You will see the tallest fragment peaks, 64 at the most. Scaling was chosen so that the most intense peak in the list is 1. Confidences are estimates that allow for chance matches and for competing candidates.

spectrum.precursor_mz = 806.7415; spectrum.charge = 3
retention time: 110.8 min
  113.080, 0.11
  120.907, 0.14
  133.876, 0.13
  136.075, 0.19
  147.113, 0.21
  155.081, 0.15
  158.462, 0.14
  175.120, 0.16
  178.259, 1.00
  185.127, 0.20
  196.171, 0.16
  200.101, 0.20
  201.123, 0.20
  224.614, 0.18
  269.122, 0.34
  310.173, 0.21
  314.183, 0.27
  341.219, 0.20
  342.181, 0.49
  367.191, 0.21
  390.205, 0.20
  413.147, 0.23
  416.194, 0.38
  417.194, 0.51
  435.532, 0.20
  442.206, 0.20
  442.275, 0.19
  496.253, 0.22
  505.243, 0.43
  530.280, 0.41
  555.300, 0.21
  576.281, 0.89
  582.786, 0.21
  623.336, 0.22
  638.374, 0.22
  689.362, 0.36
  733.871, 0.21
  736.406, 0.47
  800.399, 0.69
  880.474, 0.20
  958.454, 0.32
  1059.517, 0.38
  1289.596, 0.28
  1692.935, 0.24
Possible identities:
* [Acetyl]-LWYAILQAQTETGTPFM[Oxidation]VYK 0.90
Modified residues: acetylation on the N-terminus and oxidation on M17
Chemical formula: C114H168N24O32S
Precursor mass error: +2.0 ppm
Explained intensity: 38%
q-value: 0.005
Measured neutral mass: 2417.203 Da
Peak assignments: y1 at 147.113; y2 at 310.173; y6 at 800.399; y9 at 1059.517; y11 at 1289.596; b2 at 342.181; b3 at 505.243; b4 at 576.281; b5 at 689.362; y6-CH4SO at 736.406; a2 at 314.183; Y immonium at 136.075

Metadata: Experimental condition: organism: Saccharomyces cerevisiae. Proteins were subjected to digestion with trypsin. Peptide fragmentation: HCD.